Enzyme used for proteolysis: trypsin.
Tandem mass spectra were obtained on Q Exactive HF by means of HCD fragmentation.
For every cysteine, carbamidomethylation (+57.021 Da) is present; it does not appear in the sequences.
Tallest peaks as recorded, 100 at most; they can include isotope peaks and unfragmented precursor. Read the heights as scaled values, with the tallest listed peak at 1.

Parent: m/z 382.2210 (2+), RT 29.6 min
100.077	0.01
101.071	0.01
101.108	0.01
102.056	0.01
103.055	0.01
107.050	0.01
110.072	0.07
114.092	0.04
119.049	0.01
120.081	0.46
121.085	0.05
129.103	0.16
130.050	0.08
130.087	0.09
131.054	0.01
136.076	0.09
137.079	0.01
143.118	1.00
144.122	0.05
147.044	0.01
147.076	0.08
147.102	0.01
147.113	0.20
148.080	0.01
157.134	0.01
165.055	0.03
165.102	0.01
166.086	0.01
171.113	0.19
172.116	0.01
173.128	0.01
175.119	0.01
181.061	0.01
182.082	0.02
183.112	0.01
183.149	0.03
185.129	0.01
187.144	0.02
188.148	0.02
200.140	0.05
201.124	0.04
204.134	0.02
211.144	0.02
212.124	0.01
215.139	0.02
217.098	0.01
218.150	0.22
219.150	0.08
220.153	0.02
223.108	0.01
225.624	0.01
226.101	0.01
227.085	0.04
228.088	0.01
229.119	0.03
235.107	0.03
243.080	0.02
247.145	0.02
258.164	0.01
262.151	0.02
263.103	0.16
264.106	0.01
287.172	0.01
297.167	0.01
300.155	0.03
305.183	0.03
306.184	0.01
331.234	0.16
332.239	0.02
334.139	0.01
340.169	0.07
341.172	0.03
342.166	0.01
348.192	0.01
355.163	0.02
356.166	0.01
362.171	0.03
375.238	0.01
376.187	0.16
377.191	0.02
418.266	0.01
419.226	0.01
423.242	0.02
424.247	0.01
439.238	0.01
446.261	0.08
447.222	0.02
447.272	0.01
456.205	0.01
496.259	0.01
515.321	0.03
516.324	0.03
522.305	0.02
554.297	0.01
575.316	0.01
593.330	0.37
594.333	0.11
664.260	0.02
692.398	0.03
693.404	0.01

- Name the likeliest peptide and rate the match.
  AVFDLAK
How sure: 99%

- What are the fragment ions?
  101.11 is imm. K | 120.08 is imm. F | 121.09 is imm. F isotope | 129.10 is y1-H2O | 130.09 is y1-NH3 | 143.12 is a2 | 144.12 is a2 isotope | 147.11 is y1 | 157.13 is int LA-CO | 171.11 is b2 | 172.12 is b2 isotope | 185.13 is int LA | 200.14 is y2-H2O | 201.12 is y2-NH3 | 218.15 is y2 | 219.15 is int VF-CO | 220.15 is int VF-CO isotope | 229.12 is int DL | 235.11 is int FD-CO | 247.15 is int VF | 263.10 is int FD | 264.11 is int FD isotope | 297.17 is y5 2+ | 300.16 is int DLA | 331.23 is y3 | 332.24 is y3 isotope | 362.17 is int VFD | 376.19 is int FDL | 377.19 is int FDL isotope | 446.26 is y4 | 447.22 is int FDLA | 575.32 is y5-H2O | 593.33 is y5 | 594.33 is y5 isotope | 692.40 is y6 | 693.40 is y6 isotope

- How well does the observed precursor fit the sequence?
  Calculated m/z 382.2211 implies an error of -0.2 ppm.

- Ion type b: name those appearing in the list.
  b2.

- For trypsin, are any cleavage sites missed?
  Missed cleavages: none.